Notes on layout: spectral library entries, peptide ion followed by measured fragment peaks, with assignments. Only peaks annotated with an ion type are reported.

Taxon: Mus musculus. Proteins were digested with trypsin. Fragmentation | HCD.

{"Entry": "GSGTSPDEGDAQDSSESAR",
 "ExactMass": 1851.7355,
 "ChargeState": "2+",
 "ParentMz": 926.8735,
 "peaks": [[175.119, 17, "y1+"], [213.087, 8, "int PD"], [285.117, 6, "b4-H2O+"], [300.121, 8, "int SPD"], [303.131, 13, "b4+"], [333.189, 19, "y3+"], [342.129, 15, "int PDE"], [372.150, 48, "b5-H2O+"], [390.158, 16, "b5+"], [514.178, 12, "int PDEGD"], [549.264, 12, "y5+"], [636.292, 38, "y6+"], [713.266, 9, "b8-H2O+"], [723.287, 13, "y14-H2O++"], [732.295, 76, "y14++"], [751.318, 44, "y7+"], [775.817, 23, "y15++"], [879.375, 33, "y8+"], [918.374, 14, "precursor-NH3++"], [950.416, 38, "y9+"], [1065.446, 12, "y10+"], [1122.464, 79, "y11+"], [1251.520, 31, "y12+"], [1366.529, 18, "y13+"], [1445.570, 8, "y14-H2O+"], [1446.548, 7, "y14-NH3+"], [1463.590, 100, "y14+"], [1550.599, 16, "y15+"]]}
Conf.: 0.99

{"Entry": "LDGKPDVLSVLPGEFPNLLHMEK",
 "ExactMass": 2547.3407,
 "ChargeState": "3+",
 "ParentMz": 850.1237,
 "peaks": [[201.123, 31, "a2+"], [229.118, 33, "b2+"], [268.164, 91, "int LPG"], [284.123, 23, "int PGE"], [312.154, 23, "int PDV"], [431.193, 20, "int PGEF"], [544.256, 19, "y4+"], [706.349, 56, "y12++"], [725.374, 20, "b7+"], [838.453, 19, "b8+"], [907.499, 49, "b9-H2O+"], [908.480, 29, "b9-NH3+"], [925.503, 41, "b9+"], [981.524, 71, "y8+"], [1006.532, 23, "b10-H2O+"], [1024.568, 40, "b10+"], [1071.568, 59, "b20++"], [1128.574, 23, "y9+"], [1314.632, 18, "y11+"], [1411.706, 100, "y12+"]]}
Conf.: 0.99

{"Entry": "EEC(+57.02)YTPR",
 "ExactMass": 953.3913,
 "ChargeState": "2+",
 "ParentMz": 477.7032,
 "peaks": [[70.066, 15, "imm(P)"], [84.045, 24, "imm(E-H2O)"], [102.055, 18, "a1+"], [133.043, 96, "imm(C(cam))"], [136.076, 34, "imm(Y)"], [158.092, 8, "y1-NH3+"], [175.119, 74, "y1+"], [231.097, 35, "a2+"], [241.082, 33, "b2-H2O+"], [254.160, 6, "y2-H2O+"], [255.145, 21, "y2-NH3+"], [259.092, 6, "b2+"], [265.117, 5, "int YT"], [272.171, 100, "y2+"], [296.106, 18, "int C(+57.02)Y-CO"], [324.100, 7, "int C(+57.02)Y"], [339.655, 10, "y5-H2O++"], [340.148, 9, "y5-NH3++"], [348.661, 13, "y5++"], [355.208, 5, "y3-H2O+"], [373.219, 78, "y3+"], [401.113, 45, "b3-H2O+"], [425.149, 5, "int C(+57.02)YT"], [518.272, 14, "y4-H2O+"], [536.282, 63, "y4+"], [696.312, 39, "y5+"]]}
Conf.: 0.99